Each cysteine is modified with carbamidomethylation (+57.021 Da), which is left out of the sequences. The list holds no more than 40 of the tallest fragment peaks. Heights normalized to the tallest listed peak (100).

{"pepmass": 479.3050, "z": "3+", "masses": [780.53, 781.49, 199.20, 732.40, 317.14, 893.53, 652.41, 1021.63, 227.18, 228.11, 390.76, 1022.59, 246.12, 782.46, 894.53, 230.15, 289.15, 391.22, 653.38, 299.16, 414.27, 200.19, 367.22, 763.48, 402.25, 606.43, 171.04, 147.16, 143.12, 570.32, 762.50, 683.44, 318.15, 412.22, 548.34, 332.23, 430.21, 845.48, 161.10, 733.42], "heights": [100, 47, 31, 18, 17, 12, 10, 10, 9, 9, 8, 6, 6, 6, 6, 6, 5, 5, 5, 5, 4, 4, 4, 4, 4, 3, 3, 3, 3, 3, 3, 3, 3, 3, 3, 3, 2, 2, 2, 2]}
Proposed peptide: LLSTGAIPLRPGIK (near certain, 99%)
Modified residues: none
Elemental formula: C66H118N18O17
Share of listed intensity explained: 68%
From protein: HAD-superfamily hydrolase, subfamily IA, variant 3 (Tery_4648, Q10VV6)
Location: 93-106
Taxon: Trichodesmium erythraeum
Precursor neutral mass: 1434.893 Da
Annotation:
147.16	y1
199.20	a2
227.18	b2
299.16	y3-H2O
317.14	y3
390.76	y7²⁺
414.27	y4
570.32	y5
683.44	y6
763.48	y7-NH3
780.53	y7
781.49	y7+i
893.53	y8
894.53	y8+i
1021.63	y10

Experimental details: Biological source: Trichodesmium erythraeum IMS101. Recorded for this sample: strain: IMS101. Digestion enzyme: trypsin. Instrument for these spectra: Orbitrap Fusion. Low-resolution MS/MS; allow 0.5 m/z on fragment masses.